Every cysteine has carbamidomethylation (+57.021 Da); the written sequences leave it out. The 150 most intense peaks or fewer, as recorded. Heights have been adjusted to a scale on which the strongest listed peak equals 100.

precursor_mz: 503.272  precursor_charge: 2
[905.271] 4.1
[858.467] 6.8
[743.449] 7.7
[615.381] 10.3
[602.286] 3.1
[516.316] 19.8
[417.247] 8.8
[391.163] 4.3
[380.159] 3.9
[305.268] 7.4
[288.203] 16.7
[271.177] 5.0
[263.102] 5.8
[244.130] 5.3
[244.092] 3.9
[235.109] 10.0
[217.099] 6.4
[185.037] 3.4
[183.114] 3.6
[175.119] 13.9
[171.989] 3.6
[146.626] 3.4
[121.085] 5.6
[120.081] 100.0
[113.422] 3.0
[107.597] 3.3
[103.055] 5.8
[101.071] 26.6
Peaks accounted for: y_1+ = 175.12; y_2+ = 288.20; y_3+ = 417.25; y_4+ = 516.32; y_5+ = 615.38; y_6+ = 743.45; y_7+ = 858.47; b_2+ = 263.10; b_3+ = 391.16; y_2-NH3+ = 271.18; a_2+ = 235.11; internal DQ = 244.09; Imm-Q = 101.07; Imm-F = 120.08; Imm-F isotope = 121.09
Suggested sequence: FDQVVELR (very high)
Mods: none
Molecular formula: C45H72N12O14
Monoisotopic mass: 1004.5291 Da
Cleavages seen: 7 of 7
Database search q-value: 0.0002
Protein match: 3-isopropylmalate dehydratase large subunit (leuC3, Q0K8G8)
Protein positions: 273-280
Precursor neutral mass: 1004.529 Da

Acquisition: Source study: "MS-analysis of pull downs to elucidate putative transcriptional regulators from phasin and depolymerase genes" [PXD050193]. Organism(s): Cupriavidus necator H16. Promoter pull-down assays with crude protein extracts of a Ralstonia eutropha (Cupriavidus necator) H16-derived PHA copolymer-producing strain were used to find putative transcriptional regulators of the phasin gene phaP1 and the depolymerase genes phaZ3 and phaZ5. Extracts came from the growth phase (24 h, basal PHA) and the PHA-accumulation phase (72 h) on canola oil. The sample: strain: Re2058/pCB113 (derived from H16); material: promoter pull-down eluate from crude protein extract; medium: mineral salts medium with canola oil and urea; treatment: promoter DNA pull-down. Protease: trypsin. Which instrument? Q Exactive HF. Multiply charged fragments may be listed at their singly charged m/z, since the data were charge-deconvoluted.